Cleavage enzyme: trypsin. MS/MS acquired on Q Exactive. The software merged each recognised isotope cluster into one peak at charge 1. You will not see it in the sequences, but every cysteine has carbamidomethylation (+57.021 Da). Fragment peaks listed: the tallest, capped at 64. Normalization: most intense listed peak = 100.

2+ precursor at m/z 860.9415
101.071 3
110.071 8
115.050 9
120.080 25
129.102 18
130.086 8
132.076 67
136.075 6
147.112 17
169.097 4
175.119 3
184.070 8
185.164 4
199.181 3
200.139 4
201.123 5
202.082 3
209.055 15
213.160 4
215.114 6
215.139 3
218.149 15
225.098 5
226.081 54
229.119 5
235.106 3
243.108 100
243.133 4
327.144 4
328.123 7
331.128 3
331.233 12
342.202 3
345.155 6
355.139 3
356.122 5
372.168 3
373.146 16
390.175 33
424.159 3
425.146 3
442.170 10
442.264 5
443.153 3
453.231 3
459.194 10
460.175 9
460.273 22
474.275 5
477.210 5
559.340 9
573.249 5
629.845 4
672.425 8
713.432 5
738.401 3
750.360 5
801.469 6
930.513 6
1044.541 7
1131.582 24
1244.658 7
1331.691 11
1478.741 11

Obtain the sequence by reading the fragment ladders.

The precursor's neutral mass is 1719.868 Da, given m/z 860.9415 and charge 2+.

The y series is read from the C-terminus and starts from water plus a proton (19.018):
y1 147.112: +128.094 = K
y2 218.149: +71.037 = A
y3 331.233: +113.084 = L/I
y4 460.273: +129.040 = E
y5 559.340: +99.067 = V
y6 672.425: +113.085 = L/I
y7 801.469: +129.044 = E
y8 930.513: +129.044 = E
y9 1044.541: +114.028 = N
y10 1131.582: +87.041 = S
y11 1244.658: +113.076 = L/I
y12 1331.691: +87.033 = S
y13 1478.741: +147.050 = F
MH+ minus the last y ion: 242.13 = a gap (could be E + L/I, or K + N, in either order)

The b series goes from the N-terminus, and its starting value is a proton (1.007):
b2 243.108: +242.101 = a gap (could be N + Q, in either order)
b3 390.175: +147.067 = F
b4 477.210: +87.035 = S

Sequence with mass gaps: (242.101 Da)FSLSNEELVELAK. Read L as L or I.

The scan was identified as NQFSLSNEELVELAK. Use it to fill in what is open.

The gap of 242.101 is NQ, calculated 242.102.
Calculated mass 1719.868 Da; observed 1719.868 Da.

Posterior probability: 99%
Peaks accounted for:
mz,ion
243.108,b2
226.081,b2-NH3
390.175,b3
120.080,imm. F
1131.582,y10
460.273,y4
129.102,y1-H2O
147.112,y1
373.146,b3-NH3
218.149,y2
331.233,y3
1331.691,y12
1478.741,y13
459.194,b4-H2O
559.340,y5
460.175,b4-NH3
672.425,y6
130.086,y1-NH3
184.070,int SN-H2O
1044.541,y9
1244.658,y11
930.513,y8
215.114,a2
801.469,y7
477.210,b4
442.264,y4-H2O
225.098,b2-H2O
229.119,int VE
201.123,y2-NH3
213.160,int LV
243.133,int EL
185.164,int LV-CO
200.139,y2-H2O
235.106,int FS
202.082,int SN
372.168,b3-H2O
101.071,imm. Q
215.139,int EL-CO
342.202,int ELV